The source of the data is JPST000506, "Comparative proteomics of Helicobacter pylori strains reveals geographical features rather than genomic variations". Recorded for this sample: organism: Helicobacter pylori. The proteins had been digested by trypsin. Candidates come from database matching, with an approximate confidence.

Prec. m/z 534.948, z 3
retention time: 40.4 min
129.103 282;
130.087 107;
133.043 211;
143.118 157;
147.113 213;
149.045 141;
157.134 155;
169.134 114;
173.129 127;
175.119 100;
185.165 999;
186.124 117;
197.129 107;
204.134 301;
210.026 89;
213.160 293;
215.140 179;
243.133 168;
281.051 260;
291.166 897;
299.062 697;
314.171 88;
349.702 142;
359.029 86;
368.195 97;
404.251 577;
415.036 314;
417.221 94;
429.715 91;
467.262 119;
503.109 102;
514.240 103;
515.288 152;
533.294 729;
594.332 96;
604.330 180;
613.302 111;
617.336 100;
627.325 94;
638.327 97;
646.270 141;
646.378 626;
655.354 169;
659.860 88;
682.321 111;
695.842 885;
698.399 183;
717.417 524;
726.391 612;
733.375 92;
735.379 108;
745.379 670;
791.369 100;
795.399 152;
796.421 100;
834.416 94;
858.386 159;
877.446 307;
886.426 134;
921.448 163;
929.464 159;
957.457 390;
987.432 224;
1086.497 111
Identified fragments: 147.11 y1, 204.13 y2, 291.17 y3, 404.25 y4, 533.29 y5, 646.38 y6, 717.42 y7, 877.45 y8, 638.33 y12^2, 695.84 y13^2, 745.38 y14^2, 213.16 b2, 655.35 b6, 726.39 b7, 886.43 b8, 957.46 b9, 129.10 y1-18, 130.09 y1-17, 186.12 y2-18, 515.29 y5-18, 467.26 b4-17, 185.17 a2, 698.40 a7, 929.46 a9, 215.14 internal IE-28, 243.13 internal IE, 314.17 internal AIE, 133.04 immonium C(cam)
Candidate sequences:
1) IVDRNGAC(+57.02)AIEISGK 0.99
Formula: C66H115N21O23S
Calculated monoisotopic mass: 1601.8195 Da
Share of listed intensity explained: 66%
Bond coverage: 12 of 14
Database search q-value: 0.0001
Source protein: Chaperone protein DnaK (dnaK, P55994)
Measured neutral mass: 1601.822 Da
Stretches of unproven order: R4-G6